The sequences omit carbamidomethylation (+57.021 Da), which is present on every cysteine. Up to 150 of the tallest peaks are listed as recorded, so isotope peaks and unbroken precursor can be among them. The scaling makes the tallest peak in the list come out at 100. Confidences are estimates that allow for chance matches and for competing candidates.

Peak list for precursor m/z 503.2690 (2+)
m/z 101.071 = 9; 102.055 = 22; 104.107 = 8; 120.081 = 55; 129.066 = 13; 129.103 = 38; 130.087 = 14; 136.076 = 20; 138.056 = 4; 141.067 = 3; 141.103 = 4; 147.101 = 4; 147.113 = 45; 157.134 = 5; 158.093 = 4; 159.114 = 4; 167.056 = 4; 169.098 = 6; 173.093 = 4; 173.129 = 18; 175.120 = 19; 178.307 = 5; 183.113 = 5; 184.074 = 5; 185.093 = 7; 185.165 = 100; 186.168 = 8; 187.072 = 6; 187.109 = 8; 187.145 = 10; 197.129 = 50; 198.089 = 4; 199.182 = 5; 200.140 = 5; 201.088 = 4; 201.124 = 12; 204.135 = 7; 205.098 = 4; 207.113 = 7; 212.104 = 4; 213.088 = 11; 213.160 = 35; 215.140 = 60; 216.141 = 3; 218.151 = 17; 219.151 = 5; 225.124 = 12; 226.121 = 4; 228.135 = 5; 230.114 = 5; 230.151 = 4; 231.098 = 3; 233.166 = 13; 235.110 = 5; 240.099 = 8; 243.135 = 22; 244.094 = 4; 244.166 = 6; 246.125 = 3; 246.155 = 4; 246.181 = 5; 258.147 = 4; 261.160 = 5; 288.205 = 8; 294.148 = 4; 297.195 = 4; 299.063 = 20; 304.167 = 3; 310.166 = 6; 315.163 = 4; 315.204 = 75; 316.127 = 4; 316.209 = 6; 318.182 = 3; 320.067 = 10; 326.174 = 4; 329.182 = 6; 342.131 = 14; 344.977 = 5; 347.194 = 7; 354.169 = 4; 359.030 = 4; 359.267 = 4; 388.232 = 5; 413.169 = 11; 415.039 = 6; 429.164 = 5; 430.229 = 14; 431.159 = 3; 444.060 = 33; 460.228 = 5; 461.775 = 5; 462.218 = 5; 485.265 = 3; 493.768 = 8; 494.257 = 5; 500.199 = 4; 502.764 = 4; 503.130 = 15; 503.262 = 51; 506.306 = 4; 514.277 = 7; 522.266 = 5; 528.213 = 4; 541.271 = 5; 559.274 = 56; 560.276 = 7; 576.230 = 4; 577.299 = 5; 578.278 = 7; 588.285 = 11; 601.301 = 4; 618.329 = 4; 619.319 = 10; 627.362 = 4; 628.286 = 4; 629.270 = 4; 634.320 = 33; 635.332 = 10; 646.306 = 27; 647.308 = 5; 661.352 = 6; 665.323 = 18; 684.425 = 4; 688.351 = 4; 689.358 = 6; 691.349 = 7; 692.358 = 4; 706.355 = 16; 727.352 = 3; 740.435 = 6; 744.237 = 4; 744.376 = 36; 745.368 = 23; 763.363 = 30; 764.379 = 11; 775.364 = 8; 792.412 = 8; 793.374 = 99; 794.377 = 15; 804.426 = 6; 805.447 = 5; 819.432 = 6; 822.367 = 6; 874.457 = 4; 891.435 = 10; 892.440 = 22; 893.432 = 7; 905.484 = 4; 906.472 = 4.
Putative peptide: IVFSPDEAK (firm, 99%)
Modified residues: none
Mass error: +5.5 ppm
Share of listed intensity explained: 36%
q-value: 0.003
Measured neutral mass: 1004.523 Da
Stretches of unproven order: none
Fragment matches: 147.113 y1 +K | 218.151 y2 +A | 347.194 y3 +E | 462.218 y4 +D | 559.274 y5 +P | 646.306 y6 +S | 793.374 y7 +F | 892.440 y8 +V | 213.160 b2 +IV | 129.103 y1-H2O | 130.087 y1-NH3 | 200.140 y2-H2O | 201.124 y2-NH3 | 329.182 y3-H2O | 775.364 y7-H2O | 185.165 a2 | 494.257 parent-H2O^2 | 342.131 internal-PDE | 413.169 internal-PDEA | 429.164 internal-SPDE | 102.055 imm. E | 120.081 imm. F | 186.168 a2 isotope | 560.276 y5 isotope | 647.308 y6 isotope | 794.377 y7 isotope

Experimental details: enzyme=trypsin. Instrument for these spectra: Orbitrap Fusion Lumos.